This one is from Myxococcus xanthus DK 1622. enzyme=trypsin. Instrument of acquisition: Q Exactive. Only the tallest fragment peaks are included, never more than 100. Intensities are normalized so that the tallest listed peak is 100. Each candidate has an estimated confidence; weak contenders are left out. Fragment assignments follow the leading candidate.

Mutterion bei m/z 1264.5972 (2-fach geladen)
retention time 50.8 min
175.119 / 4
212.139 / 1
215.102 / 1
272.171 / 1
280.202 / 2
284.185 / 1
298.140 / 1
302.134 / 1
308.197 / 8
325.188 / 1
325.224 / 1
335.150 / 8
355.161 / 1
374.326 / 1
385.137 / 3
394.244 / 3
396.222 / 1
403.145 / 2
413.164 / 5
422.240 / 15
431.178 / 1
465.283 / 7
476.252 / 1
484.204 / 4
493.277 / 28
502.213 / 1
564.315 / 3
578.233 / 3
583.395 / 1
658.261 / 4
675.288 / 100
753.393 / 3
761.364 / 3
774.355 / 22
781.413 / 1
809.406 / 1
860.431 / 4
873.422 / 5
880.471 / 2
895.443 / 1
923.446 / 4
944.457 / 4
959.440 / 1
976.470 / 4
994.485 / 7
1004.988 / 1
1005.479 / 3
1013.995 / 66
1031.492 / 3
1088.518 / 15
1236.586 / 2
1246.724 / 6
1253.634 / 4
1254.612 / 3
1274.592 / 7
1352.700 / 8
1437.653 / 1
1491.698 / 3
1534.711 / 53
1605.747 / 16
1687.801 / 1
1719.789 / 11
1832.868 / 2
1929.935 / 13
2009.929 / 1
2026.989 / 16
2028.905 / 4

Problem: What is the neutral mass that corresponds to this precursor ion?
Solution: 2527.180 Da, found by subtracting 1.00728 from the m/z and multiplying the difference by 2.

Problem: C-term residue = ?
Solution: Arginine, i.e. R.

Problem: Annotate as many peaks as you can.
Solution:
175.119,y1
335.150,y2
578.233,y5
675.288,y6
774.355,y7
873.422,y8
944.457,y9
1031.492,y10
1088.518,y11
1274.592,y12
1437.653,y13
1534.711,y14
1605.747,y15
1719.789,y16
1832.868,y17
1929.935,y18
2026.989,y19
1013.995,y19++
431.178,b4
502.213,b5
809.406,b8
923.446,b9
994.485,b10
1254.612,b12
658.261,y6-NH3
1004.988,y19-H2O++
1005.479,y19-NH3++
298.140,b3-H2O
413.164,b4-H2O
484.204,b5-H2O
976.470,b10-H2O
1236.586,b12-H2O
781.413,a8
215.102,VD internal
302.134,SVD internal
308.197,PPL internal
325.188,PLN internal
396.222,PLNA internal
422.240,PPLN internal
493.277,PPLNA internal

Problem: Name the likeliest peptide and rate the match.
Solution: ESVDAPPLNAPYWGSAVVPGGEC(cam)R
ID confidence: 99%